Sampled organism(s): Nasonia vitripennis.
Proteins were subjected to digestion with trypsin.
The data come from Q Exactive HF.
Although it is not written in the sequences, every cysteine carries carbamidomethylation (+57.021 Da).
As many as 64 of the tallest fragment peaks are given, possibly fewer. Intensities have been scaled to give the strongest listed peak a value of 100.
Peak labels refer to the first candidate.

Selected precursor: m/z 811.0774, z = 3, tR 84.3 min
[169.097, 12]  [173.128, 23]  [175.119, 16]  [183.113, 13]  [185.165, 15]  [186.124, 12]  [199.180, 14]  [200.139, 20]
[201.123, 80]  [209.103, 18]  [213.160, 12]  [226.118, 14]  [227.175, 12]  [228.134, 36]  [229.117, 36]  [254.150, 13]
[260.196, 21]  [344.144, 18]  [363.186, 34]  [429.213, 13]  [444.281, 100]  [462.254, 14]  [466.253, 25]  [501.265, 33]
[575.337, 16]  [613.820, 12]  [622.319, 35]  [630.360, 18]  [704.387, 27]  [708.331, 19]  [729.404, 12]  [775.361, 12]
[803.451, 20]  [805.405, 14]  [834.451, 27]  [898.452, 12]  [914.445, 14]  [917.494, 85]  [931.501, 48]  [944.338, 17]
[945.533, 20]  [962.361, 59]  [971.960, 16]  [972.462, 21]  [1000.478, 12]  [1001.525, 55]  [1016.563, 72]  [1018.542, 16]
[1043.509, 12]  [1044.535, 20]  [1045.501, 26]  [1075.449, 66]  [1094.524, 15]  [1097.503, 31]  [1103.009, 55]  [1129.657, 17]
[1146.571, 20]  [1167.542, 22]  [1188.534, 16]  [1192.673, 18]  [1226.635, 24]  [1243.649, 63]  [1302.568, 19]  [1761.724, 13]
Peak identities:
- y3 +SEK, 363.186
- y4 +V, 462.254
- y5 +L, 575.337
- y6 +E, 704.387
- y7 +V, 803.451
- y8 +N, 917.494
- y9 +V, 1016.563
- y10 +L, 1129.657
- b2 +AH, 209.103
- b9, 962.361
- b10 +I, 1075.449
- b11 +L, 1188.534
- b12 +N, 1302.568
- b13^2 +L, 708.331
- precursor-NH3^3, 805.405
ID: AHFSMDESGILNLVNVELVSEK
Conf.: confident, 99%
Also possible: nothing close
Mods: none
Elemental formula: C106H171N27O36S
Calculated monoisotopic mass: 2430.2101 Da
Precursor mass error: +0.1 ppm
Intensity explained: 29%
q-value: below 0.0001
Measured neutral mass: 2430.210 Da
Stretches of unproven order: A1-H2, F3-G9, S20-K22